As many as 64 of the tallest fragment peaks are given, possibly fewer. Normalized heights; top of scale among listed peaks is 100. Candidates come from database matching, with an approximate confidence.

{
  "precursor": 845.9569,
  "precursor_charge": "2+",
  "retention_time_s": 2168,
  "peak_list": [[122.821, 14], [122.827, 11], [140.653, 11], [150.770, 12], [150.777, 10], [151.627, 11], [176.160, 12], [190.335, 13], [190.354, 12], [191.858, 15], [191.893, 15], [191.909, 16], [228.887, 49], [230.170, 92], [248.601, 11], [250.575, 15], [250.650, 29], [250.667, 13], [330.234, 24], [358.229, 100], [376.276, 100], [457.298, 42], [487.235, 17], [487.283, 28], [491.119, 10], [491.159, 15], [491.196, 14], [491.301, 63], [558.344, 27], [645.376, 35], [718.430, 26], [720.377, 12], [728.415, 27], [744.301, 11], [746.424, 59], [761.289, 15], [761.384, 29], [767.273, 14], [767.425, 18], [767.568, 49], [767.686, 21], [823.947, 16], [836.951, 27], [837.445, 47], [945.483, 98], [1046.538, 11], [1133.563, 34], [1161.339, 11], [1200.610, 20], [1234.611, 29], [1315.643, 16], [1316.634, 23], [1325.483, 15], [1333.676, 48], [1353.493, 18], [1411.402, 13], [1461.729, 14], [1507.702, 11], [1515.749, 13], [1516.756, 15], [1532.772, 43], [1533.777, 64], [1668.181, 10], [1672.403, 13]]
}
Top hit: (tmt)-QVTSTPQNDDK(tmt) (99%)
Elemental formula: C65[13C]8H121N17[15N]2O26
Theoretical neutral mass: 1689.8939 Da
Precursor error: +3.1 ppm
From protein: Iron-sulfur cluster biosynthesis family protein (BWR10_13745, A0A2A5L652)
Organism: Lacticaseibacillus rhamnosus
Neutral mass: 1689.899 Da
Peptide ends: one end was not made by the enzyme
Stretches of unproven order: P6-Q7, N8-D9
Fragment matches:
358.23 → b(1)
376.28 → y(1)
945.48 → y(6)
230.17 → intact tag
491.30 → y(2)
746.42 → b(5)
1333.68 → y(10)
837.45 → precursor-NH3 2+
457.30 → b(2)
645.38 → b(4)
1133.56 → y(8)
1234.61 → y(9)
728.42 → b(5)-H2O
558.34 → b(3)
836.95 → precursor-H2O 2+
718.43 → a(5)
330.23 → a(1)
1200.61 → b(9)
1315.64 → b(10)
720.38 → y(4)
1046.54 → y(7)

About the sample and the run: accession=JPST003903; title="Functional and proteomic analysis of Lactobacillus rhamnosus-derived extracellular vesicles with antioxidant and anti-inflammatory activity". Sample source (organism): Lacticaseibacillus rhamnosus. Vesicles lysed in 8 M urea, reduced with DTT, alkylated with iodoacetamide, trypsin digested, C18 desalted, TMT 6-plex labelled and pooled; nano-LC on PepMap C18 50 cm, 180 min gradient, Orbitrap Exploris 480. Sample conditions: strain: BS-Pro-8 (KCTC 15876BP); material: bacterial vesicles (extracellular vesicles and cell-derived vesicles, pooled); method: TMT 6-plex, nano-LC C18, Orbitrap Exploris 480; tmt channels: extracellular vesicles and cell-derived vesicles. Digestion protease: trypsin. Dissociation method: HCD.